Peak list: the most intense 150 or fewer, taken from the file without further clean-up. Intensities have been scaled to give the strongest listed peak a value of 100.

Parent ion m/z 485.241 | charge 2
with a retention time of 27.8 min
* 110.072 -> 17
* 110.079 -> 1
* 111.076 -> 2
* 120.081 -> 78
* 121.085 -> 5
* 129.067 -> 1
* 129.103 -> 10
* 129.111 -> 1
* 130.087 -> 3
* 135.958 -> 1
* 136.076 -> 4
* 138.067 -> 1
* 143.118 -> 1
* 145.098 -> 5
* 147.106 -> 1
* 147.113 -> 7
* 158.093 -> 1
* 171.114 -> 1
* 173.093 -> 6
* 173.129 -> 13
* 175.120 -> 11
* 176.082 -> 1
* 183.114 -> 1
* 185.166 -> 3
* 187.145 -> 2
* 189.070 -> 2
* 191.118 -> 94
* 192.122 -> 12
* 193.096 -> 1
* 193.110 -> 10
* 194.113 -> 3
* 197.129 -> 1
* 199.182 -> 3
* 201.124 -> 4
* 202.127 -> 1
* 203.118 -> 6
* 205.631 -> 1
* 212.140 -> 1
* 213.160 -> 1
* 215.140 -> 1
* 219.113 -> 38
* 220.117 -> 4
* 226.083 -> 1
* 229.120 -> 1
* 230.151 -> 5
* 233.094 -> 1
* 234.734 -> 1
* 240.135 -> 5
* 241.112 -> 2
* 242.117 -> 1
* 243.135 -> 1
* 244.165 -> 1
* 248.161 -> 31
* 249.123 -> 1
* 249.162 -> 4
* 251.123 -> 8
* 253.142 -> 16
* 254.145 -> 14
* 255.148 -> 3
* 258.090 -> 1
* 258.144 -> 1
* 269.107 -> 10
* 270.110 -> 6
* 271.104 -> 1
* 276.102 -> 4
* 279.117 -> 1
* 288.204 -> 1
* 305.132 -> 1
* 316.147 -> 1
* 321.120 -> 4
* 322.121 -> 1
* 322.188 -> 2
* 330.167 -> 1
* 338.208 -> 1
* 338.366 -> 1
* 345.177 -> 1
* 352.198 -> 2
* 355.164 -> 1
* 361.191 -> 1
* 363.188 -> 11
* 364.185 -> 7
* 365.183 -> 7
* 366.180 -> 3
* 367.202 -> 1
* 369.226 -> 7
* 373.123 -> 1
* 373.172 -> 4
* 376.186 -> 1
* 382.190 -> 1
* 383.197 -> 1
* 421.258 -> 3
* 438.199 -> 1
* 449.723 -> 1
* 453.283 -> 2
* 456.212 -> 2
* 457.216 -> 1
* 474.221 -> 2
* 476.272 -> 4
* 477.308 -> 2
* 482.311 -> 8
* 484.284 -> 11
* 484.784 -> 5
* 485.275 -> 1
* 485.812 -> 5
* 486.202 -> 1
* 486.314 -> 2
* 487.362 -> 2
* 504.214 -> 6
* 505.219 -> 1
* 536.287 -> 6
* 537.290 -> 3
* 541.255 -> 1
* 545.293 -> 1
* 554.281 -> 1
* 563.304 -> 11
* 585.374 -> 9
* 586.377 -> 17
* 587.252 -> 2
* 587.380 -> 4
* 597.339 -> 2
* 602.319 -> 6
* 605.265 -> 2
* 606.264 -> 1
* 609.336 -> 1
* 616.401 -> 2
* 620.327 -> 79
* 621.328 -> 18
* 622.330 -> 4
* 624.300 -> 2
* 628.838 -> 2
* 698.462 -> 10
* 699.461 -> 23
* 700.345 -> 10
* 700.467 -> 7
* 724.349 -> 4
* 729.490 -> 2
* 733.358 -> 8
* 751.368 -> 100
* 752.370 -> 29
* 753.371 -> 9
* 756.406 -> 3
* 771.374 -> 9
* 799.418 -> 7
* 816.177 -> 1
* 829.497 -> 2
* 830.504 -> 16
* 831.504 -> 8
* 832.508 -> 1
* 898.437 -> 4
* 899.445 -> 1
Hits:
* AFMGSLDTK (secure, 99%)
Molecular formula: C42H68N10O14S
Matched intensity: 61%
Bonds covered: 8 of 8
Organism: Homo sapiens
Peak labels: F immonium at 120.081, F immonium iso1 at 121.085, y1-H2O at 129.103, y1-NH3 at 130.087, y1 at 147.113, internal SL-CO at 173.129, internal SL-H2O at 183.114, internal MG at 189.070, a2 at 191.118, a2 iso1 at 192.122, internal SL at 201.124, internal SL iso1 at 202.127, b2 at 219.113, b2 iso1 at 220.117, internal LD at 229.120, y2-H2O at 230.151, internal GSL-H2O at 240.135, y2 at 248.161, y2 iso1 at 249.162, internal FM-CO at 251.123, internal MGS-H2O at 258.090, internal GSL at 258.144, internal MGS at 276.102, internal FM at 279.117, internal LDT at 330.167, y3-H2O at 345.177, y3 at 363.188, internal GSLD at 373.172, y7 2+ at 376.186, y8 2+ at 449.723, y4 at 476.272, y5-H2O at 545.293, y5 at 563.304, y6-H2O at 602.319, y6 at 620.327, y6 iso1 at 621.328, y6 iso2 at 622.330, y7-H2O at 733.358, y7 at 751.368, y7 iso1 at 752.370, y7 iso2 at 753.371, y8 at 898.437, y8 iso1 at 899.445

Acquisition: The sample is from Homo sapiens. The spectra were recorded with HCD fragmentation.